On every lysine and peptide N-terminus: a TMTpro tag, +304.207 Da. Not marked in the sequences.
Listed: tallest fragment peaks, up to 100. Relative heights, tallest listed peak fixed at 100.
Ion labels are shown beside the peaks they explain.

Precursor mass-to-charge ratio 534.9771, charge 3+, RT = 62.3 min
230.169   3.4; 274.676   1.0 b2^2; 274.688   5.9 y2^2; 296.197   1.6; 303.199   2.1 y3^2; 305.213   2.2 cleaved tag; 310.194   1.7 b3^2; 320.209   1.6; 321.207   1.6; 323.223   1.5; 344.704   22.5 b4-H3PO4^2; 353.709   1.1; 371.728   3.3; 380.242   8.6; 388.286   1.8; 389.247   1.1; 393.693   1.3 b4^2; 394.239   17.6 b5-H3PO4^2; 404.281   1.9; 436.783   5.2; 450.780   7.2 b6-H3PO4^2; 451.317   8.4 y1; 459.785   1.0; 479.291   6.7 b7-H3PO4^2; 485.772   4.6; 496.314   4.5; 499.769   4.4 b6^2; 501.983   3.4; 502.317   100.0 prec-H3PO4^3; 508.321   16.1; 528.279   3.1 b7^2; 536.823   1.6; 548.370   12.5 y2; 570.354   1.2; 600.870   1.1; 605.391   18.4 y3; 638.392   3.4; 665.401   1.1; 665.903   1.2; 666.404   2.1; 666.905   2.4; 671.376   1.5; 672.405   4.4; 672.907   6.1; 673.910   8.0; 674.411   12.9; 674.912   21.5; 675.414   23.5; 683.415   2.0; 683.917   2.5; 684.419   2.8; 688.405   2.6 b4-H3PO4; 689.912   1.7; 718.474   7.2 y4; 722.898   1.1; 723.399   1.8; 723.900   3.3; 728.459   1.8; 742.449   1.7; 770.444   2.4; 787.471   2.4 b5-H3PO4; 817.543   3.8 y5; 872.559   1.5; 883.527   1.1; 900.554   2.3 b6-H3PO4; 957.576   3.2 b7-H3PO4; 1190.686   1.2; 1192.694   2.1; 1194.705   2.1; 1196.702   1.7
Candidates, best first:
1) RSAS(ph)VLGPK 0.98
PTMs: phosphorylation on S4
Elemental formula: C55[13C]14H122N15[15N]4O21P
Calculated mass: 1601.9151 Da
Mass error: -3.5 ppm
Intensity explained: 56%
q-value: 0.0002
Measured neutral mass: 1601.909 Da

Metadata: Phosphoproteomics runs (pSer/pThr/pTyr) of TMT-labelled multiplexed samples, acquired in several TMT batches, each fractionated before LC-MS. Sample details: fraction: 5. Digested with trypsin. The experiment used HCD for fragmentation.